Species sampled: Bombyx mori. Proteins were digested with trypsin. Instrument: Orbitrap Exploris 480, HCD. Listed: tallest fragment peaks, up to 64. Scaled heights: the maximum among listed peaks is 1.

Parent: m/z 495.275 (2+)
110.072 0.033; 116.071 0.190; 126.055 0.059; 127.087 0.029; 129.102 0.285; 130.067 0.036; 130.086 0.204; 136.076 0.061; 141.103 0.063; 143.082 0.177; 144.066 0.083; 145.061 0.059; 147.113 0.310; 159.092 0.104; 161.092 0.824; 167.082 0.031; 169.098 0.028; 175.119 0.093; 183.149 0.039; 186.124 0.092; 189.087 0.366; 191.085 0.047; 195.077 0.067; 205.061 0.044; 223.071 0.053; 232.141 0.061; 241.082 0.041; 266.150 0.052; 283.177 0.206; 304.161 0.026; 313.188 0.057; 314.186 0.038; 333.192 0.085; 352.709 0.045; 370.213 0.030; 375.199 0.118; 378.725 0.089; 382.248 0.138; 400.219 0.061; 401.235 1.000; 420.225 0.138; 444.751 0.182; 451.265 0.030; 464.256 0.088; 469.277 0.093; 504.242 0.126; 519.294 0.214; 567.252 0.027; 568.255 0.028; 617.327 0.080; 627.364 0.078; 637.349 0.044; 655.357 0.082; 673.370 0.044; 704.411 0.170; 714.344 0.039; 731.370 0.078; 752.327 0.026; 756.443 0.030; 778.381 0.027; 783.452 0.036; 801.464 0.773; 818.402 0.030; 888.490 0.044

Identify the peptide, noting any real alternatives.
1. TSPK(cam)VSWK (fairly confident)

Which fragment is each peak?
129.102 = y1-H2O, 130.086 = y1-NH3, 147.113 = y1, 159.092 = Imm-W, 161.092 = a2, 189.087 = b2, 283.177 = int. PK(cam), 333.192 = y2, 352.709 = y5(2+), 382.248 = int. PK(cam)V, 401.235 = y6(2+), 420.225 = y3, 444.751 = y7(2+), 469.277 = int. SPK(cam)V, 519.294 = y4, 655.357 = int. PK(cam)VSW, 704.411 = y5, 783.452 = y6-H2O, 801.464 = y6, 888.490 = y7

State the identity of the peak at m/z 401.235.
mz=401.235; ion=y6(2+); description=the last 6 residues (PKVSWK), charge 2+

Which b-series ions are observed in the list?
b2.